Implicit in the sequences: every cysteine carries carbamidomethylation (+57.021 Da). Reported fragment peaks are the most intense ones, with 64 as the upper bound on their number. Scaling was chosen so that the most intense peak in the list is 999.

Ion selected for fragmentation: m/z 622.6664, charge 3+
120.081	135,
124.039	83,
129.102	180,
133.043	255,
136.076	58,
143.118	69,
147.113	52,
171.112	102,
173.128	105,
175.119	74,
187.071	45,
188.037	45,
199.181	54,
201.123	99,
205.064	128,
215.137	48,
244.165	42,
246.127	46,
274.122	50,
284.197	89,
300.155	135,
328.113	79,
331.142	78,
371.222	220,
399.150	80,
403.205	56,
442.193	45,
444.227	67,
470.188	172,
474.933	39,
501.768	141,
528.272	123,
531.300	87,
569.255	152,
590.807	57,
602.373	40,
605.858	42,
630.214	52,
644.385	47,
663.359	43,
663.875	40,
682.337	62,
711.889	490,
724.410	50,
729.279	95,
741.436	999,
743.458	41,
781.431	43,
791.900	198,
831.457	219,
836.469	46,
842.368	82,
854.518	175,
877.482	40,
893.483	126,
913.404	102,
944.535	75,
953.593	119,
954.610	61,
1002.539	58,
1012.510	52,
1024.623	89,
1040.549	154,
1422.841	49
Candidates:
  LGICPDDAAVIPIKNNR	0.99
Molecular formula: C80H136N24O25S
Monoisotopic mass: 1864.9829 Da
Precursor error: -3.0 ppm
Explained intensity: 61%
Source protein: Prolactin-inducible protein (PIP, P12273)
Ions assigned: immonium C(cam) at 133.043, a2+ at 143.118, b2+ at 171.112, y1+ at 175.119, int DA at 187.071, int IC-CO at 246.127, int IC at 274.122, b3+ at 284.197, int PDD at 328.113, int GIC at 331.142, y6++ at 371.222, int PDDA at 399.150, y3+ at 403.205, b4+ at 444.227, int PDDAA at 470.188, y14+++ at 528.272, y4+ at 531.300, int PDDAAV at 569.255, y5+ at 644.385, y12++ at 663.359, y13++ at 711.889, y6-NH3+ at 724.410, y6+ at 741.436, y14++ at 791.900, b8+ at 842.368, y7+ at 854.518, b9+ at 913.404, y8+ at 953.593, y9+ at 1024.623

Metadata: The material is from Homo sapiens. Tandem mass spectra were obtained by HCD.